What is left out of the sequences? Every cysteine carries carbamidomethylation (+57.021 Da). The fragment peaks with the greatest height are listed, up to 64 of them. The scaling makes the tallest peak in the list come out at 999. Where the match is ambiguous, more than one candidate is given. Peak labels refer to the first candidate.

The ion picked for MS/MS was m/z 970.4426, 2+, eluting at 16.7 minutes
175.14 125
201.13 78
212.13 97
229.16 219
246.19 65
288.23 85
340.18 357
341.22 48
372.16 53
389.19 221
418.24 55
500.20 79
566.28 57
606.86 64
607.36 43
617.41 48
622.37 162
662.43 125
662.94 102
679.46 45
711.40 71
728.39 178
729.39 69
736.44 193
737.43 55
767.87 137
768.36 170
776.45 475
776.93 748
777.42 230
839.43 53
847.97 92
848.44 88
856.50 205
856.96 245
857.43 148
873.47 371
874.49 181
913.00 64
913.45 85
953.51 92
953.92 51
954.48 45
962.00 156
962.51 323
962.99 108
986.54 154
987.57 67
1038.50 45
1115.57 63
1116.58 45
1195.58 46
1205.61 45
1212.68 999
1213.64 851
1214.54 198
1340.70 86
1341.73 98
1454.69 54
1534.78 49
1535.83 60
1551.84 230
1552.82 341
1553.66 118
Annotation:
* 175.14 = y1
* 418.24 = y3
* 622.37 = y5
* 736.44 = y6
* 873.47 = y7
* 986.54 = y8
* 1115.57 = y9
* 1212.68 = y10
* 606.86 = y10++
* 1340.70 = y11
* 1454.69 = y12
* 1551.84 = y13
* 776.45 = y13++
* 913.00 = y15++
* 229.16 = b2
* 389.19 = b3
* 728.39 = b6
* 954.48 = b8
* 1195.58 = y10-NH3
* 1534.78 = y13-NH3
* 212.13 = b2-NH3
* 372.16 = b3-NH3
* 711.40 = b6-NH3
* 201.13 = a2
* 856.50 = y14++ or y7-NH3
* 729.39 = b6 13C
* 737.43 = y6 13C
* 874.49 = y7 13C
* 987.57 = y8 13C
* 1116.58 = y9 13C
* 1213.64 = y10 13C
Candidate: DLCPNQPEIHNGFQDR, probability 99%
Molecular formula: C81H122N26O28S | Calculated monoisotopic mass: 1938.8643 Da | Precursor mass error: +3.3 ppm | Explained intensity: 55% | Measured neutral mass: 1938.871 Da

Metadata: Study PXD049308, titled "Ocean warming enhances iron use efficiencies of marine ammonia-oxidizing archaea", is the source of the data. This one is from Nitrosopumilus maritimus SCM1. Recorded for this sample: strain: SCM1; material: whole cells; medium: trace metal clean medium with 1 mM ammonia. enzyme=trypsin. Measurements were performed with Orbitrap Fusion as the instrument. Fragment m/z values are accurate only to about 0.5.